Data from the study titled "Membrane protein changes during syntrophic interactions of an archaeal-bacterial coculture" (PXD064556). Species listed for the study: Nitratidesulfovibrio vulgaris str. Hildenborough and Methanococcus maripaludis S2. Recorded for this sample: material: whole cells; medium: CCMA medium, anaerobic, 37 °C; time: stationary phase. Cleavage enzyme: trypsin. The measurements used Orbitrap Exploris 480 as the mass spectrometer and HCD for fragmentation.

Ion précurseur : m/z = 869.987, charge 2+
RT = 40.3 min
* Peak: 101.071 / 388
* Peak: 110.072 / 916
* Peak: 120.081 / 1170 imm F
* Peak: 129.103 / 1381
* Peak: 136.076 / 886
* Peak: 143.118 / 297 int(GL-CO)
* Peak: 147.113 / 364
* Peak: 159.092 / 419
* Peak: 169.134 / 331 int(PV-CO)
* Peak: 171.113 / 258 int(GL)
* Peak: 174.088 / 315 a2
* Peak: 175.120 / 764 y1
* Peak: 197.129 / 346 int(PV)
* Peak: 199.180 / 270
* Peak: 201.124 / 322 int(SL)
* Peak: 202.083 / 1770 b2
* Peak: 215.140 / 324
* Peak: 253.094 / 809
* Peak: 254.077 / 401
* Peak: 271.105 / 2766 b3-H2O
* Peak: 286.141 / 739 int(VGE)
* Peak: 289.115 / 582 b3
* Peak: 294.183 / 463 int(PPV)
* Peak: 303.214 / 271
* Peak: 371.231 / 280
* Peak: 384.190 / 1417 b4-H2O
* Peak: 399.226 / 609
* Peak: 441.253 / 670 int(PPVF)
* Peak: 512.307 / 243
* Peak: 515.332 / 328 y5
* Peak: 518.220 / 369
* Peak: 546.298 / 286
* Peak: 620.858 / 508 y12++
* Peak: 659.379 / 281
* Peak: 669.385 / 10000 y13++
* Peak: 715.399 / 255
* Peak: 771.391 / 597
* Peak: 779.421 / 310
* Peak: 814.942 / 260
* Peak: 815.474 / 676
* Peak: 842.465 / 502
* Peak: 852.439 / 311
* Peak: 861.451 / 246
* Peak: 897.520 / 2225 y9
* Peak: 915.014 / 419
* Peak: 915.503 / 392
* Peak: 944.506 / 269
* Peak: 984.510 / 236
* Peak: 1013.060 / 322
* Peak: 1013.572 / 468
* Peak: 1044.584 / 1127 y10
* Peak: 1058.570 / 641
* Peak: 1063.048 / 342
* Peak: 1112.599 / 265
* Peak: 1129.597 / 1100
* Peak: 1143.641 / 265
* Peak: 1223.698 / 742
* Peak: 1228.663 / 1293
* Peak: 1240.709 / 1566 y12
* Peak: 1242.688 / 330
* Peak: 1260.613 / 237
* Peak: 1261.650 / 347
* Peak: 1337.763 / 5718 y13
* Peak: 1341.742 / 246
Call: NSSLPPVFPVGEGLLGR (very high, 99%)
Theoretical neutral mass: 1737.9414 Da
Share of listed intensity explained: 63%
Cleavages seen: 8 of 16
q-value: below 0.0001
Protein match: Flagellum-specific ATP synthase FliI (fliI, Q72FA4)
Protein's organism: Nitratidesulfovibrio vulgaris